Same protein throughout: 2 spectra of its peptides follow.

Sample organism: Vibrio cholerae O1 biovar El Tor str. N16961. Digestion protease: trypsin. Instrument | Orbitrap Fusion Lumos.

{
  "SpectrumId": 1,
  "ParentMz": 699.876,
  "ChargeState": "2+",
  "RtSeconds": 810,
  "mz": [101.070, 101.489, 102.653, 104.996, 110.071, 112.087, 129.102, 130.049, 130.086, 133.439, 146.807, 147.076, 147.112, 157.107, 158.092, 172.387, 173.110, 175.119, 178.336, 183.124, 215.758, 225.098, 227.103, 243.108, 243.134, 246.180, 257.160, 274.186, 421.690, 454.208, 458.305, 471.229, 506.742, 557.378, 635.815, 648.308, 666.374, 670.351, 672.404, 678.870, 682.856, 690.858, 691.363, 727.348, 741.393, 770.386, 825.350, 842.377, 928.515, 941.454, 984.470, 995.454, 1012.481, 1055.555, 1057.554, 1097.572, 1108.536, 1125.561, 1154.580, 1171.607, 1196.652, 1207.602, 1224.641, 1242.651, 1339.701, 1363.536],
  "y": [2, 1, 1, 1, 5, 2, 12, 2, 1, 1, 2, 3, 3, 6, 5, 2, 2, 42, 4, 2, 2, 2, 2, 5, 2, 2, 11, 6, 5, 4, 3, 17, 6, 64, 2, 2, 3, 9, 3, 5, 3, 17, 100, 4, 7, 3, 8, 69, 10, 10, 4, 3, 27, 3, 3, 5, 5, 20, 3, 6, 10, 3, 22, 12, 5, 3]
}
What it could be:
* RANEQQDVAIVR (confident, 99%)
Interpreted peaks: 175.12 = y1, 274.19 = y2, 458.31 = y4, 557.38 = y5, 672.40 = y6, 928.52 = y8, 1057.55 = y9, 1171.61 = y10, 1242.65 = y11, 471.23 = b4, 727.35 = b6, 842.38 = b7, 421.69 = b7^2, 941.45 = b8, 1012.48 = b9, 506.74 = b9^2, 1125.56 = b10, 1224.64 = b11, 157.11 = y1-H2O, 158.09 = y1-NH3, 257.16 = y2-NH3, 1154.58 = y10-NH3, 454.21 = b4-NH3, 825.35 = b7-NH3, 995.45 = b9-NH3, 1108.54 = b10-NH3, 1207.60 = b11-NH3, 1097.57 = a10, 690.86 = precursor-H2O^2, 691.36 = precursor-NH3^2, 101.07 = imm. Q, 112.09 = imm. R-NH3

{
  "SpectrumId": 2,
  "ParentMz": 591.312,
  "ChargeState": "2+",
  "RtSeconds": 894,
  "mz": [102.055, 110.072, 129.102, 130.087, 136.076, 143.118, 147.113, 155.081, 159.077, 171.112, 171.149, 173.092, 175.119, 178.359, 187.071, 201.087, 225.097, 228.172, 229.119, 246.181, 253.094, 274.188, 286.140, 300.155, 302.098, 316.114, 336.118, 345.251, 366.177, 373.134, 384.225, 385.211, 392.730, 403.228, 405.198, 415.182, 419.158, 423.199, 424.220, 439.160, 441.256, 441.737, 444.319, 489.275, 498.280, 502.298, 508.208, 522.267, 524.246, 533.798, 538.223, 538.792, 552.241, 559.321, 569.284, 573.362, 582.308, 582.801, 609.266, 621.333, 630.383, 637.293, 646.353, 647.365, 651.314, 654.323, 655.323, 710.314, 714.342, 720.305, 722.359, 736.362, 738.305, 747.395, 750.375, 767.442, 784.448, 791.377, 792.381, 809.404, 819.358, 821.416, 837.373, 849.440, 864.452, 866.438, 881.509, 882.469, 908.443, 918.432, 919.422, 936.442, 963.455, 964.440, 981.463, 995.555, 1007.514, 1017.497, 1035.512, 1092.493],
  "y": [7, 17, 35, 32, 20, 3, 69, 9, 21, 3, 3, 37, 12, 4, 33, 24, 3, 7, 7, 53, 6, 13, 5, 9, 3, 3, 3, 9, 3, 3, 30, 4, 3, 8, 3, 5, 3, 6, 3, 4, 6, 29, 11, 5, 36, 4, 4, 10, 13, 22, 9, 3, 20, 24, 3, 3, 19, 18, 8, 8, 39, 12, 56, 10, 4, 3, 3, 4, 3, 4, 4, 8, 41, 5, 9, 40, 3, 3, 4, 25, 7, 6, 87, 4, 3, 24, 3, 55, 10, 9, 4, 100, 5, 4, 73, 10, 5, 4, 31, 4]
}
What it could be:
* DALDHGEVVVK (confident, 99%)
Interpreted peaks: 147.11 = y1, 246.18 = y2, 345.25 = y3, 444.32 = y4, 573.36 = y5, 630.38 = y6, 767.44 = y7, 384.23 = y7^2, 882.47 = y8, 441.74 = y8^2, 995.56 = y9, 498.28 = y9^2, 533.80 = y10^2, 187.07 = b2, 300.16 = b3, 415.18 = b4, 552.24 = b5, 609.27 = b6, 738.31 = b7, 837.37 = b8, 936.44 = b9, 1035.51 = b10, 129.10 = y1-H2O, 130.09 = y1-NH3, 228.17 = y2-H2O, 864.45 = y8-H2O, 489.28 = y9-H2O^2, 819.36 = b8-H2O, 918.43 = b9-H2O, 1017.50 = b10-H2O, 159.08 = a2, 524.25 = a5, 710.31 = a7, 908.44 = a9, 1007.51 = a10, 582.31 = precursor-H2O^2, 582.80 = precursor-NH3^2, 225.10 = int DH-CO, 229.12 = int LD, 253.09 = int DH, 286.14 = int GEV, 366.18 = int LDH, 385.21 = int GEVV, 423.20 = int LDHG, 439.16 = int DHGE, 102.06 = imm. E, 110.07 = imm. H

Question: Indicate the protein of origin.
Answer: 2-oxoglutarate dehydrogenase E1 component (VC_2087, Q9KQB3).

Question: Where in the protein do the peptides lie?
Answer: DALDHGEVVVK (514-524), RANEQQDVAIVR (836-847).

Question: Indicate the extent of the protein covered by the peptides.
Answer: Of 936 residues, they cover 23 (2%).